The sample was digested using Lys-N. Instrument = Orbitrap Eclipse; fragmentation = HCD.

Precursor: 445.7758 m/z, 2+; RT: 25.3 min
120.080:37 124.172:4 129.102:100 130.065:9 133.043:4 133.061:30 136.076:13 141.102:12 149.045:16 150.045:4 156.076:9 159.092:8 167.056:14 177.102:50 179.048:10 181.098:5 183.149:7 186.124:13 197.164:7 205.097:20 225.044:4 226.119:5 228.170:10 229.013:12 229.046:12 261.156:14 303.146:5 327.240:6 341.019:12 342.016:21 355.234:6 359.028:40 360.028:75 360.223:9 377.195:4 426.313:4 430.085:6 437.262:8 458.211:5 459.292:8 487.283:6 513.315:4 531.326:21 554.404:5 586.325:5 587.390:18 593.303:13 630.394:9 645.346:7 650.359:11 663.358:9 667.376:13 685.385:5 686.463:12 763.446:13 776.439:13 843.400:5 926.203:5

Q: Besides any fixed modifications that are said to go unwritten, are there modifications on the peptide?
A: The answer is no.

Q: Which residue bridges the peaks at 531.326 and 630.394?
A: Gap: 99.068 | Match: valine (V) | Residue mass: 99.068

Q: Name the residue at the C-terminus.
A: Asparagine (N).

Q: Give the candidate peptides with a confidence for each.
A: GFVKVVKN (very high, 99%)

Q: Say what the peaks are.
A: y1 133.06; y2 261.16; y3 360.22; y4 459.29; y5 587.39; y6 686.46; b2 205.10; b5 531.33; b6 630.39; b5-H2O 513.32; a2 177.10; precursor-NH3++ 437.26; int VKV 327.24; imm(F) 120.08

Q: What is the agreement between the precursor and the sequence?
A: A theoretical m/z of 445.7765 puts the error at -1.7 ppm.

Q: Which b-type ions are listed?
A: b2, b5 and b6.

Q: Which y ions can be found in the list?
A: y1, y2, y3, y4, y5 and y6.